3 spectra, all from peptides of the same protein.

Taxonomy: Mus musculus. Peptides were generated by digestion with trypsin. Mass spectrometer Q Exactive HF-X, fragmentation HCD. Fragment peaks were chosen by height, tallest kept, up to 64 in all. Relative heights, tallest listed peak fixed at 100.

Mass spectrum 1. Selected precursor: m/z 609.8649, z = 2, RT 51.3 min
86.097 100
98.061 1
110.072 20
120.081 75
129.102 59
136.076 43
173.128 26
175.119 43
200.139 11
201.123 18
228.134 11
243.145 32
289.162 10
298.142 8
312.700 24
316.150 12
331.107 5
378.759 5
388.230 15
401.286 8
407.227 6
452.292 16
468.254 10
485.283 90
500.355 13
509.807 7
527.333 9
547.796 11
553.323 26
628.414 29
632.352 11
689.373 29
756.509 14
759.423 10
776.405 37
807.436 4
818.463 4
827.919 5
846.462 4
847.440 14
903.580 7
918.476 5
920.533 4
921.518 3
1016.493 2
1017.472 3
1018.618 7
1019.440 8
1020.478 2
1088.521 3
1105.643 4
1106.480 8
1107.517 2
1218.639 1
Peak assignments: 175.119 (y1), 401.286 (y3), 500.355 (y4), 628.414 (y5), 756.509 (y6), 378.759 (y6++), 903.580 (y7), 452.292 (y7++), 1018.618 (y8), 509.807 (y8++), 1105.643 (y9), 553.323 (y9++), 201.123 (b2), 316.150 (b3), 298.142 (b3-H2O), 173.128 (a2), 200.139 (int QV-CO), 228.134 (int QV), 86.097 (imm. L/I), 120.081 (imm. F)
Peptide: LSDFKQVLLR (high)

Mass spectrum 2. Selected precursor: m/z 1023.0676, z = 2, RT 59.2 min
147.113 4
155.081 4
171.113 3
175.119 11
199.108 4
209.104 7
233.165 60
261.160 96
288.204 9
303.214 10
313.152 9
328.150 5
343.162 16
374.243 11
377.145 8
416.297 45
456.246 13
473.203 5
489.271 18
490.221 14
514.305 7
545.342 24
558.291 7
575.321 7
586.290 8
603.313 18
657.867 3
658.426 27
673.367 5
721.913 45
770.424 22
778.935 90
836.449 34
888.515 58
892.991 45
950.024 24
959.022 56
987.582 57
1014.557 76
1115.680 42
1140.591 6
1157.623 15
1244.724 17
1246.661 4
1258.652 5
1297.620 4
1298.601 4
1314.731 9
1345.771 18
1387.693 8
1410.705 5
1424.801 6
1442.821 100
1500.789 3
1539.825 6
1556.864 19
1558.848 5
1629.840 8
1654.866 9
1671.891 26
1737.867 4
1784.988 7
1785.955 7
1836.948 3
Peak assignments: 147.113 (y1), 303.214 (y2), 416.297 (y3), 545.342 (y4), 658.426 (y5), 888.515 (y7), 987.582 (y8), 1115.680 (y9), 1244.724 (y10), 1345.771 (y11), 1442.821 (y12), 721.913 (y12++), 1556.864 (y13), 778.935 (y13++), 1671.891 (y14), 836.449 (y14++), 1784.988 (y15), 892.991 (y15++), 261.160 (b2), 374.243 (b3), 489.271 (b4), 603.313 (b5), 1157.623 (b10), 1500.789 (b13), 1629.840 (b14), 1424.801 (y12-H2O), 1539.825 (y13-NH3), 770.424 (y13-NH3++), 1654.866 (y14-NH3), 586.290 (b5-NH3), 1140.591 (b10-NH3), 233.165 (a2), 575.321 (a5), 1014.557 (precursor-NH3++), 171.113 (int PT-CO), 199.108 (int PT), 313.152 (int NPT), 328.150 (int PTE), 343.162 (int IDN), 456.246 (int LIDN)
Peptide: FLIDNPTEKVTEIELRK (high)

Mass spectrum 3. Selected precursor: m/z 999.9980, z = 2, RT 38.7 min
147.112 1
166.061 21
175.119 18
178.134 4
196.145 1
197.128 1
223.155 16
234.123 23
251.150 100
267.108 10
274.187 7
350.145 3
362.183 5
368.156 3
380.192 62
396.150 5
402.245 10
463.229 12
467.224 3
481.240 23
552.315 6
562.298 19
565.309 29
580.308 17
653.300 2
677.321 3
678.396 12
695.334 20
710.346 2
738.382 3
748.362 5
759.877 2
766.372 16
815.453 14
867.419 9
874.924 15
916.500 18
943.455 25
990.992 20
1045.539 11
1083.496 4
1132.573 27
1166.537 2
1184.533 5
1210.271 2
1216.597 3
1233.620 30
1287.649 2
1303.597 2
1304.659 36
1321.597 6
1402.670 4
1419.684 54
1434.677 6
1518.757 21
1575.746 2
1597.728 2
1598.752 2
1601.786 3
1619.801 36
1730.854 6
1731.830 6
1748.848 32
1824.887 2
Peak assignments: 175.119 (y1), 274.187 (y2), 402.245 (y3), 565.309 (y4), 678.396 (y5), 815.453 (y6), 916.500 (y7), 1045.539 (y8), 1132.573 (y9), 1233.620 (y10), 1304.659 (y11), 1419.684 (y12), 710.346 (y12++), 1518.757 (y13), 759.877 (y13++), 1619.801 (y14), 1748.848 (y15), 874.924 (y15++), 943.455 (y16++), 251.150 (b2), 380.192 (b3), 481.240 (b4), 580.308 (b5), 695.334 (b6), 766.372 (b7), 867.419 (b8), 1083.496 (b10), 1184.533 (b11), 1321.597 (b12), 1434.677 (b13), 1824.887 (b16), 1216.597 (y10-NH3), 1402.670 (y12-NH3), 1601.786 (y14-H2O), 1731.830 (y15-NH3), 362.183 (b3-H2O), 463.229 (b4-H2O), 562.298 (b5-H2O), 677.321 (b6-H2O), 748.362 (b7-H2O), 1166.537 (b11-H2O), 1303.597 (b12-H2O), 223.155 (a2), 552.315 (a5), 738.382 (a7), 990.992 (precursor-H2O++), 267.108 (int HE), 350.145 (int HET-H2O), 368.156 (int HET), 467.224 (int HETV)
Peptide: LHETVDATSETHIYQVR (high)

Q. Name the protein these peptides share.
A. Cleavage and polyadenylation specificity factor subunit 2 (Cpsf2, O35218).

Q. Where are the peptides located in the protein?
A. FLIDNPTEKVTEIELRK (367-383), LHETVDATSETHIYQVR (593-609), LSDFKQVLLR (721-730).

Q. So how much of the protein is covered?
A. 6% of the protein: 44 of 782 residues.